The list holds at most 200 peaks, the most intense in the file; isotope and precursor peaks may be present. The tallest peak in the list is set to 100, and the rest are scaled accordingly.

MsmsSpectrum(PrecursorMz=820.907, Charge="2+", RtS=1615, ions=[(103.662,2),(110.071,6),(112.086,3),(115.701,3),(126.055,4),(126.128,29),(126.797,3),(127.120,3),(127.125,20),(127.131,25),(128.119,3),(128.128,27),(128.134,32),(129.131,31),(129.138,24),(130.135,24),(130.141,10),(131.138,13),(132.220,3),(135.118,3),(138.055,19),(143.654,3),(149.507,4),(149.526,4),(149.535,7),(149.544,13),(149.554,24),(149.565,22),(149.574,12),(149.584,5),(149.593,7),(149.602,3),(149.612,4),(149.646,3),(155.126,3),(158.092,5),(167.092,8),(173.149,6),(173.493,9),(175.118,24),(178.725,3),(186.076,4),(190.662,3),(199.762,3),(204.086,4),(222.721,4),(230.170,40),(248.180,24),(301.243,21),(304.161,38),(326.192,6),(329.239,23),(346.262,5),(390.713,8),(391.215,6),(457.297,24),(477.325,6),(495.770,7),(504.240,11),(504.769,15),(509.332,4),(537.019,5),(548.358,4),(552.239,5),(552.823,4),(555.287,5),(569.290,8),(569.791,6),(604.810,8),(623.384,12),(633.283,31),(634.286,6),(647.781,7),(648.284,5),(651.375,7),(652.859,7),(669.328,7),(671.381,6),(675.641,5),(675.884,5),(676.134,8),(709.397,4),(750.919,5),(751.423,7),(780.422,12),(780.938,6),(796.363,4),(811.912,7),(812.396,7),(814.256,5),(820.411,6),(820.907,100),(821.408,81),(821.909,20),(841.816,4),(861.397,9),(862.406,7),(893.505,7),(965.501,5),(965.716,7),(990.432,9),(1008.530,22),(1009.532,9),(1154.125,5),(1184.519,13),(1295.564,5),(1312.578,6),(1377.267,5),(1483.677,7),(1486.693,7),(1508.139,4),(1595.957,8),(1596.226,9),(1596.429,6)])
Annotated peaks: 175.118 y1, 304.161 y2, 504.240 y4, 633.283 y5, 861.397 y7, 990.432 y8, 1184.519 y9, 1312.578 y10, 329.239 b1, 457.297 b2, 651.375 b3, 780.422 b4, 893.505 b5, 1008.530 b6, 504.769 b6²⁺, 569.290 b7²⁺, 604.810 b8²⁺, 669.328 b9²⁺, 158.092 y1-NH3, 647.781 y10-H2O²⁺, 301.243 a1, 623.384 a3, 812.396 parent-NH3²⁺, 820.907 parent²⁺, 552.239 H(cam)ELD internal, 110.071 imm. H, 112.086 imm. R-NH3, 230.170 whole tag, 126.128 reporter, 127.120 reporter, 127.125 reporter, 127.131 reporter, 128.128 reporter, 128.134 reporter, 129.131 reporter, 129.138 reporter, 130.135 reporter, 130.141 reporter, 131.138 reporter, 569.791 b7²⁺ iso1, 634.286 y5 iso1, 648.284 y10-H2O²⁺ iso1, 821.408 parent²⁺ iso1, 821.909 parent²⁺ iso2, 862.406 y7 iso1, 1009.532 b6 iso1
Call: (tmt)-VQH(cam)ELDEAEER
Conf.: 90%
Modifications: a TMT 6/10/11-plex tag on the N-terminus and carbamidomethylation on H3 | Chemical formula: C65[13C]4H110N19[15N]O26 | Matched intensity: 66% | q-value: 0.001

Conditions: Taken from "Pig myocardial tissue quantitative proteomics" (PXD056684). The sample is from Sus scrofa domesticus. The proteins were cleaved with trypsin. The mass spectrometer used was Orbitrap Fusion, with HCD as the fragmentation method.